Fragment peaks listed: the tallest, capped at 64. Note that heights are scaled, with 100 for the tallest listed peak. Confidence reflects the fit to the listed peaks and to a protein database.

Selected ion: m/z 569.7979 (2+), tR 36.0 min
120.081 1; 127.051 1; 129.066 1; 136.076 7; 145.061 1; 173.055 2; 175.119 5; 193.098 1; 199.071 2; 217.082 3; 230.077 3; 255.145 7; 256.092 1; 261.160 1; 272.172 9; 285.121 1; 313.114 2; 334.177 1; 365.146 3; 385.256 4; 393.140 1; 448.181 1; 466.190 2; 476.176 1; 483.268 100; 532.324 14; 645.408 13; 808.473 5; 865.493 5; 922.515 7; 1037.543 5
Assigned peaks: y1 +R = 175.119; y2 +P = 272.172; y3 +L = 385.256; y4 +F = 532.324; y5 +L = 645.408; y6 +Y = 808.473; y7 +G = 865.493; y8 +G = 922.515; y9 +N(deam) = 1037.543; b2 +TN(deam) = 217.082; y2-NH3 = 255.145; b2-H2O = 199.071; b3-H2O = 256.092; b4-H2O = 313.114; b5-H2O = 476.176; int(N(deam)G-CO) = 145.061; int(N(deam)G) = 173.055; int(N(deam)GG) = 230.077; int(LF) = 261.160; int(GYL) = 334.177; int(N(deam)GGY) = 393.140; immonium F = 120.081; immonium Y = 136.076
Matches:
1) TN(deam)GGYLFLPR, probability 0.99
Mods: deamidation on N2 | Formula: C53H79N13O15 | Precursor mass error: -0.5 ppm | Matched intensity: 47% | Cleavages seen: 9 of 9 | Measured neutral mass: 1137.581 Da

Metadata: Taxonomy: Methylomonas sp. Experimental condition: strain: DH-1; material: cells; medium: nitrate mineral salts medium with 20% methane. Proteolytic enzyme: trypsin. Tandem mass spectra were obtained on Q Exactive Plus by means of HCD fragmentation.